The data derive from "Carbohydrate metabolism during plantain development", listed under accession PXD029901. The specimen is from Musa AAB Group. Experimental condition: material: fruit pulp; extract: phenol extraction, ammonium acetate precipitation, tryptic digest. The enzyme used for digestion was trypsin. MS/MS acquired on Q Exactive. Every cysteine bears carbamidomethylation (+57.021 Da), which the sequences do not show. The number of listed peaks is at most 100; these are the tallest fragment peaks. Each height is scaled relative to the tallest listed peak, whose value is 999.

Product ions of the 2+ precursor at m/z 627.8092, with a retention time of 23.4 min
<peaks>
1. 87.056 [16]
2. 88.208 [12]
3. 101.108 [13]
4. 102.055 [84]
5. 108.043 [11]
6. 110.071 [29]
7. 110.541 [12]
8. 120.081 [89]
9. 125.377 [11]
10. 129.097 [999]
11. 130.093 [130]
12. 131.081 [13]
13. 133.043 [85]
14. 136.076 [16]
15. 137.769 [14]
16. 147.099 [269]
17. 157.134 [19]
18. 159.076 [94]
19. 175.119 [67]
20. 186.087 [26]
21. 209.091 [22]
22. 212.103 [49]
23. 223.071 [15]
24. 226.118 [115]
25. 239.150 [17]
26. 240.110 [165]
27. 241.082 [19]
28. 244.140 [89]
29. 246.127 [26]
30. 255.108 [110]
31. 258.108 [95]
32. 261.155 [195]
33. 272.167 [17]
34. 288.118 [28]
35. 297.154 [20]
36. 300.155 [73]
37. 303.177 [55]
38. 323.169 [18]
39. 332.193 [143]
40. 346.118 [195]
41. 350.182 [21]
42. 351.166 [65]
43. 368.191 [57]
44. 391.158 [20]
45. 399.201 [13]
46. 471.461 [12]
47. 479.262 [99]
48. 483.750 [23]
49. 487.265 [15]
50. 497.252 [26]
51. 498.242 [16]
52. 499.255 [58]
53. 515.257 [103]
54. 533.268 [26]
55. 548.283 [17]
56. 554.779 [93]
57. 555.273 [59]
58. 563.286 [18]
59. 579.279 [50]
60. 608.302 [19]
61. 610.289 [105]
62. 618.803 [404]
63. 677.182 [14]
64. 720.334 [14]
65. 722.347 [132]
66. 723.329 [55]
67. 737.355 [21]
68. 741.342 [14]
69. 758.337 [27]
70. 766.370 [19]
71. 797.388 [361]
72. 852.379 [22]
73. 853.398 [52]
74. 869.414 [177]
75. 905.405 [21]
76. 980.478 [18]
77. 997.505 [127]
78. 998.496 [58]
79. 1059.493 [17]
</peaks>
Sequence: EQKFNEFANK
ID confidence: almost certain
Monoisotopic mass: 1253.6041 Da; Error: -0.2 ppm; Backbone bonds with an ion: 8 of 9; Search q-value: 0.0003; Order taken from the database: N9-K10
Assignments: {"618.803": "p-H2O++", "261.155": "y2+", "869.414": "y7+", "332.193": "y3+", "722.347": "y6+", "997.505": "y8+", "515.257": "b4-H2O+", "479.262": "y4+", "258.108": "b2+", "554.779": "y9-NH3++", "120.081": "immonium F", "102.055": "a1+", "499.255": "y8++", "368.191": "b3-H2O+", "533.268": "b4+", "852.379": "y7-NH3+", "905.405": "b7-H2O+", "391.158": "internal FNE", "608.302": "y5+", "241.082": "b2-NH3+", "980.478": "y8-NH3+", "563.286": "y9++", "87.056": "immonium N", "101.108": "immonium K"}